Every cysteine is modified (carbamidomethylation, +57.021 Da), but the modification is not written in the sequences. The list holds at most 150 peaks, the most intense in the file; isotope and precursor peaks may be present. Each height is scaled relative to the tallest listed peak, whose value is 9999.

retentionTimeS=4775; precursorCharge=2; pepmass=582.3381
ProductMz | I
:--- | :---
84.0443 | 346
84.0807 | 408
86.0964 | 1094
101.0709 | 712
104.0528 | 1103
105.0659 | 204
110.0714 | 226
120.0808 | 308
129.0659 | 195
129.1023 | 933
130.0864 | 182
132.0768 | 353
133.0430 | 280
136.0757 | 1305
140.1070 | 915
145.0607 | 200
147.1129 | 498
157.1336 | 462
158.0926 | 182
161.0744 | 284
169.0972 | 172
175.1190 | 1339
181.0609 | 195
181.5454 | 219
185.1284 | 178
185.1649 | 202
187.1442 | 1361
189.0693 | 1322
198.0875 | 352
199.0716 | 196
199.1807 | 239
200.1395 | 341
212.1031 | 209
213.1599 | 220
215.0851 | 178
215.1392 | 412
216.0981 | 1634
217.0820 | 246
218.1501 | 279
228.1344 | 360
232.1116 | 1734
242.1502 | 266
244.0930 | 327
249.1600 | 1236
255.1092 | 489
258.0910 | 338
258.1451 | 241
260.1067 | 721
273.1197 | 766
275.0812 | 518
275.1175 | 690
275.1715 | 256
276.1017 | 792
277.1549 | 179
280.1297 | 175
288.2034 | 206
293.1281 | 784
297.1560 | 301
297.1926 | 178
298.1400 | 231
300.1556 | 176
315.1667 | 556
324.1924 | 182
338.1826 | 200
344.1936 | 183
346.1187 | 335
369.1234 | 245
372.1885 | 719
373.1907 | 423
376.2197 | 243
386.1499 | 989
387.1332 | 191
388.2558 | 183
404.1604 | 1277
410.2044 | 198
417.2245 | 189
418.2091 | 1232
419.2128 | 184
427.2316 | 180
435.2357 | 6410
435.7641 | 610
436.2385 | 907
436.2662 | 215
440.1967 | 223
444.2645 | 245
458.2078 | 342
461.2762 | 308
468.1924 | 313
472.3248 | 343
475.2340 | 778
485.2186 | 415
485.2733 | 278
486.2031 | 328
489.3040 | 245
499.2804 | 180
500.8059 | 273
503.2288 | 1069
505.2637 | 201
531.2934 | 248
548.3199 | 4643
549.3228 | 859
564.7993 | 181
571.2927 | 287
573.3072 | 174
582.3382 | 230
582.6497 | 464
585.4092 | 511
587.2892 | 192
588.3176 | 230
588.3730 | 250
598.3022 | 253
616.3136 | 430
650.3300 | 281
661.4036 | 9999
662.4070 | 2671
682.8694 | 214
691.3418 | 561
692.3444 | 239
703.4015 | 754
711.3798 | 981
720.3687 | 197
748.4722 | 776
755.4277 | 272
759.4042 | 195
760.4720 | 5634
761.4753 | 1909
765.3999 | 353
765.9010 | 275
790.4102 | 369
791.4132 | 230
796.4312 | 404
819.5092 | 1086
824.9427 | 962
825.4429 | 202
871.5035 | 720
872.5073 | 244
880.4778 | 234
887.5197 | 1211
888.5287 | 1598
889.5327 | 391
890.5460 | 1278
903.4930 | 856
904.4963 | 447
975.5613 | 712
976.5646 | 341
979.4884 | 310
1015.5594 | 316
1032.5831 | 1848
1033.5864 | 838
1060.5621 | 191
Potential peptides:
  YLK[Propionyl]DVTLQK, probability 0.40
Explained peaks:
mz,ion
147.1129,y1
275.1715,y2
388.2558,y3
489.3040,y4
588.3730,y5
703.4015,y6
887.5197,y7
444.2645,y7++
500.8059,y8++
277.1549,b2
461.2762,b3
129.1023,y1-H2O
130.0864,y1-NH3
258.1451,y2-NH3
249.1600,a2
582.3382,p++
84.0443,imm(Q-NH3)
84.0807,imm(K-NH3)
86.0964,imm(L/I)
101.0709,imm(Q)
136.0757,imm(Y)

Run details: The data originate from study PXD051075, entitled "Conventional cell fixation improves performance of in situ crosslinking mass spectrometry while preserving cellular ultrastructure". Species listed for the study: Escherichia coli and Homo sapiens. Live, formaldehyde-fixed or fixed+permeabilized A549 cells labeled with 1 mM NHS ester for 30 min, Tris-quenched, formaldehyde reversed by boiling, SP3 cleanup, trypsin digest, C18 ZipTip; nanoLC C18 50 cm, Orbitrap Eclipse DDA stepped HCD. Sample conditions: strain: A549; material: cells; treatment: 4% formaldehyde fixation; dose: 1 mM labeling reagent; time: 30 min labeling; medium: Ham's F-12K with 10% FBS. Digestion: trypsin. Fragmentation by HCD; spectra measured on Orbitrap Eclipse.